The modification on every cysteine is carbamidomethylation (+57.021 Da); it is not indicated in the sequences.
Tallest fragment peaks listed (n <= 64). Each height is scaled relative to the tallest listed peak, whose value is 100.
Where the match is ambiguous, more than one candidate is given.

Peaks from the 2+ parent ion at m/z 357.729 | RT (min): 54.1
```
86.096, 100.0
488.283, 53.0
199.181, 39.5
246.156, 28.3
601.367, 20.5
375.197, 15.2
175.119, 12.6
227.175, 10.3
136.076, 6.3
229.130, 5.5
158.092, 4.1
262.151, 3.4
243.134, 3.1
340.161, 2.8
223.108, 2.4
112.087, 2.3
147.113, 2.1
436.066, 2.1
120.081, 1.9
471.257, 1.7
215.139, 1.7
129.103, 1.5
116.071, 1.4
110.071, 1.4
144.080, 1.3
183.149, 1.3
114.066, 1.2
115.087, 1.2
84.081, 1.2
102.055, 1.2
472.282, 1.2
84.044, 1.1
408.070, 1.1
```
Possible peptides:
1. IINLGGK, 70%
2. another sequence or form, 30%
Observed mass: 713.443 Da
Explained peaks:
```
86.096, 100.0 imm(L/I)
488.283, 53.0 y5
199.181, 39.5 a2
246.156, 28.3 ?
601.367, 20.5 y6
375.197, 15.2 ?
175.119, 12.6 ?
227.175, 10.3 b2
136.076, 6.3 ?
229.130, 5.5 ?
158.092, 4.1 ?
262.151, 3.4 ?
243.134, 3.1 ?
340.161, 2.8 ?
223.108, 2.4 ?
112.087, 2.3 ?
147.113, 2.1 y1
436.066, 2.1 ?
120.081, 1.9 ?
471.257, 1.7 y5-NH3
215.139, 1.7 ?
129.103, 1.5 y1-H2O
116.071, 1.4 ?
110.071, 1.4 ?
144.080, 1.3 ?
183.149, 1.3 ?
114.066, 1.2 ?
115.087, 1.2 ?
84.081, 1.2 imm(K-NH3)
102.055, 1.2 ?
472.282, 1.2 ?
84.044, 1.1 ?
408.070, 1.1 ?
```

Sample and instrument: Sample from Bombyx mori. Sample details: material: whole animal; time: egg, freshly laid (white); stage: egg. Proteolysis: trypsin. Mass spectrometer Orbitrap Exploris 480, fragmentation HCD.